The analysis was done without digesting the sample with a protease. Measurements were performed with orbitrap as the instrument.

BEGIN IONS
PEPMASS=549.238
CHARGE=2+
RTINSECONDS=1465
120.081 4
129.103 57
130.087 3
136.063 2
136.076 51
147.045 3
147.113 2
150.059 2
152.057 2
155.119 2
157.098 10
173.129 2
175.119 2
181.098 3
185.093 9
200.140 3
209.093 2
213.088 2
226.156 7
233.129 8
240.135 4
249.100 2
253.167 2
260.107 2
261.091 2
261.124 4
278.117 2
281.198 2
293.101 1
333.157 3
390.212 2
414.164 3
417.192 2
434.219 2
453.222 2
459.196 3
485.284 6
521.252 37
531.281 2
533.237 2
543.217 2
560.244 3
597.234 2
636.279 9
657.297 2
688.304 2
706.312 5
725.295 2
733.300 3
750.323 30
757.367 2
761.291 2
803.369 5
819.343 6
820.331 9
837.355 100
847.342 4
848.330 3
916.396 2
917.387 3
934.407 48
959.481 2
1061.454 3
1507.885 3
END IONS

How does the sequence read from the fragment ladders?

The uncharged mass of the precursor at m/z 549.238 (2+) is 1096.461 Da.

y series | from C-terminus | start H2O + H+ (19.018):
y1 150.059: +131.041 = M
y2 278.117: +128.058 = Q
y3 434.219: +156.102 = R
y4 521.252: +87.033 = S
y5 636.279: +115.027 = D
y6 750.323: +114.044 = N
y7 837.355: +87.032 = S
y8 934.407: +97.052 = P
Spacing between the final y ion and MH+: 163.06 = Y

The peptide in the match is YPSNDSRQM, at 1096.461 Da by calculation.

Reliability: 99%
Fragment assignments:
837.36 → y7
136.08 → immonium Y
934.41 → y8
521.25 → y4
750.32 → y6
157.10 → int. PS-CO
820.33 → y7-NH3
636.28 → y5
185.09 → int. PS
233.13 → a2
819.34 → y7-H2O
261.12 → b2
733.30 → y6-NH3
414.16 → int. PSND
459.20 → y8-NH3^2
917.39 → y8-NH3
261.09 → y2-NH3
657.30 → int. PSNDSR
260.11 → y2-H2O
278.12 → y2
417.19 → y3-NH3
916.40 → y8-H2O
434.22 → y3
150.06 → y1